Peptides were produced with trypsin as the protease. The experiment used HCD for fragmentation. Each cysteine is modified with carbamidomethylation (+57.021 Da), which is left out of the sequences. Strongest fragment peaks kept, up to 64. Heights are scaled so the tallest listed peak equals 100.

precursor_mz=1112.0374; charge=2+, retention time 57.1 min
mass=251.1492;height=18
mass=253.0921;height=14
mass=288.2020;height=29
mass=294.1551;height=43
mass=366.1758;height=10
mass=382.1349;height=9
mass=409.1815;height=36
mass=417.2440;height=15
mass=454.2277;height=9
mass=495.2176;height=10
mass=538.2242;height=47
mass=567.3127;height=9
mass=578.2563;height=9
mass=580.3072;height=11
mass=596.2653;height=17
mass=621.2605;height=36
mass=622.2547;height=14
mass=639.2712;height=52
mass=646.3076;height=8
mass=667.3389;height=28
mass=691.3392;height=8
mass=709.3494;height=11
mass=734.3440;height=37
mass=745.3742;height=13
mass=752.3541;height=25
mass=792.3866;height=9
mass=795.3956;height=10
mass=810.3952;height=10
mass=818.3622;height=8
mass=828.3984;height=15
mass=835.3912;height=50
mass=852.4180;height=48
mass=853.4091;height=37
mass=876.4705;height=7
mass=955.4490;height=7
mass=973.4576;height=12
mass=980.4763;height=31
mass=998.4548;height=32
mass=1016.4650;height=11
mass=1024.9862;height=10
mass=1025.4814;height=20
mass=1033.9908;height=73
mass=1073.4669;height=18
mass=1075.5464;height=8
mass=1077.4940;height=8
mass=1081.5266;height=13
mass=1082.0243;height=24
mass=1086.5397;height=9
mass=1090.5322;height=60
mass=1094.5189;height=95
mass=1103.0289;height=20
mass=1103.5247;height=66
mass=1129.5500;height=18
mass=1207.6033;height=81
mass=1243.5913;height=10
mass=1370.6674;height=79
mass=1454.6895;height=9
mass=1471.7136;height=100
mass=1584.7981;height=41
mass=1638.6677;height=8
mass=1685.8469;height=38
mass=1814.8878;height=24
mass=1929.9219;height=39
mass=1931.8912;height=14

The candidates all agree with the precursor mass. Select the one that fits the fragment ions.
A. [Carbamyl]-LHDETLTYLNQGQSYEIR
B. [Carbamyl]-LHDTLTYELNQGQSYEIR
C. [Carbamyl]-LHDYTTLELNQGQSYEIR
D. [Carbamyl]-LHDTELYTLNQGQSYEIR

Result: A, [Carbamyl]-LHDETLTYLNQGQSYEIR. Matches among the b and y ions: 26 for A, 18 for B, 18 for C and 22 for D.

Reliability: near certain
Peak annotations: y2 = 288.2020, y3 = 417.2440, y4 = 580.3072, y5 = 667.3389, y6 = 795.3956, y7 = 852.4180, y8 = 980.4763, y9 = 1094.5189, y10 = 1207.6033, y11 = 1370.6674, y12 = 1471.7136, y13 = 1584.7981, y14 = 1685.8469, y15 = 1814.8878, y16 = 1929.9219, y17^2 = 1033.9908, b2 = 294.1551, b3 = 409.1815, b4 = 538.2242, b5 = 639.2712, b6 = 752.3541, b7 = 853.4091, b8 = 1016.4650, b9 = 1129.5500, b10 = 1243.5913, b17^2 = 1024.9862, y9-NH3 = 1077.4940, y12-NH3 = 1454.6895, y17-NH3^2 = 1025.4814, b5-H2O = 621.2605, b6-H2O = 734.3440, b7-H2O = 835.3912, b8-H2O = 998.4548, parent-H2O^2 = 1103.0289, parent-NH3^2 = 1103.5247, int(HD) = 253.0921, int(HDE) = 382.1349